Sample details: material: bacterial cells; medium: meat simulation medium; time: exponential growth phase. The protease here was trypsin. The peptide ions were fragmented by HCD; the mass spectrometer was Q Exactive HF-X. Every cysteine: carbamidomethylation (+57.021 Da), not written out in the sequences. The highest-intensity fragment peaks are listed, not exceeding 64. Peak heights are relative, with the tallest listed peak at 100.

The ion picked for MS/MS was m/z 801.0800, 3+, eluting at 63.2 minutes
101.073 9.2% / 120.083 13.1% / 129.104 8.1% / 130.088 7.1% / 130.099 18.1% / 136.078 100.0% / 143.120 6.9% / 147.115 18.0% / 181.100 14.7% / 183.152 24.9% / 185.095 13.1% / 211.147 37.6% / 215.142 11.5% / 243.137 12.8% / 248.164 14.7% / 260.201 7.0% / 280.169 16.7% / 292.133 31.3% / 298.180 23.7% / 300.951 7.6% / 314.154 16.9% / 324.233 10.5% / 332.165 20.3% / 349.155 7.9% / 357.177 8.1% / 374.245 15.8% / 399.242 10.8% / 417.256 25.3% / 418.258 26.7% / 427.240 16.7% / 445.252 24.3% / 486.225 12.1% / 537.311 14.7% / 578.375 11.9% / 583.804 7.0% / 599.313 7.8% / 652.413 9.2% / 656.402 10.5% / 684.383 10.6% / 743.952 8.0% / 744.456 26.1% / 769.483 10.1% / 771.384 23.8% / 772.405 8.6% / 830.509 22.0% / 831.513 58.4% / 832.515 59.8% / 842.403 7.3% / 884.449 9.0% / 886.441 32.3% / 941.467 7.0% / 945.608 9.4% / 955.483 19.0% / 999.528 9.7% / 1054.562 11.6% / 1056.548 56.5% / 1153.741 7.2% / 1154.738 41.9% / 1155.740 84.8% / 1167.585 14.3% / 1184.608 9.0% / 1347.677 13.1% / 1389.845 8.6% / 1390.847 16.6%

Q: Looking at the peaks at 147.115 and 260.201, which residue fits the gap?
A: Observed 113.086, residue mass 113.084, matched to leucine or isoleucine (L/I).

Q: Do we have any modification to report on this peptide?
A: No, nothing to report.

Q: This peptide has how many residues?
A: 21 residues.

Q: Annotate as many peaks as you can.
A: y1 147.115, y2 260.201, y3 374.245, y4 537.311, y5 684.383, y7 886.441, y8 999.528, y9 1056.548, y10 1184.608, y11 1347.677, b2 243.137, b4 486.225, b5 599.313, b8 884.449, b9 955.483, b10 1054.562, y1-H2O 129.104, y1-NH3 130.088, y10-NH3 1167.585, y10-H2O 2+ 583.804, a2 215.142, int YQG 349.155, immonium Q 101.073, immonium F 120.083, immonium Y 136.078

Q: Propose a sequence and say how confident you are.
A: IEDQLGDLAVYQGLDSFYNLK
Estimated confidence: 0.99
Apparently also in the isolation window: LPSFPLIPVTSVVTK, charge 2, m/z 799.50; its peaks: b2 211.147, y2 248.164, b3 298.180, b4 445.252, y8 830.509, y11 1153.741